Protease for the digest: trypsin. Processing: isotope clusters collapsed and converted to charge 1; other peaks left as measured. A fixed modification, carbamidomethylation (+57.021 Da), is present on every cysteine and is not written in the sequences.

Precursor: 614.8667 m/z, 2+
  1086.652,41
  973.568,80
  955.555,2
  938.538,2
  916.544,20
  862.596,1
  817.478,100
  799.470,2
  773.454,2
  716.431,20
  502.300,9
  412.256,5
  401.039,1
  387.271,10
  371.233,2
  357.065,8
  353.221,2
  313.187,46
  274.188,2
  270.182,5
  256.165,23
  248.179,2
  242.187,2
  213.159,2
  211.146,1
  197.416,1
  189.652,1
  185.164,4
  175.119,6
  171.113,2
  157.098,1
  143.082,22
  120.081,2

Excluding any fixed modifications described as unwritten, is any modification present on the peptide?
Yes, report carbamylation on the N-terminus.

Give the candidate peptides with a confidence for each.
1. [+43.0058]-VLGVTTLDIVR: fairly confident

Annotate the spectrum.
y1 175.119
y2 274.188
y3 387.271
y4 502.300
y6 716.431
y7 817.478
y8 916.544
y9 973.568
y10 1086.652
b1 143.082
b2 256.165
b3 313.187
b4 412.256
b9 955.555
y7-H2O 799.470
internal GV 157.098
internal LG 171.113
internal IV-CO 185.164
internal IV 213.159
internal LGV 270.182

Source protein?
Malate dehydrogenase (LOC113495992, A0A7E5VRR1, Trichoplusia ni), residues 171 to 181.

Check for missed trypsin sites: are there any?
There are none.

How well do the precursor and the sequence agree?
Compared with the calculated m/z (614.8666), the error amounts to +0.1 ppm.

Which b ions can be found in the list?
b1, b2, b3, b4 and b9.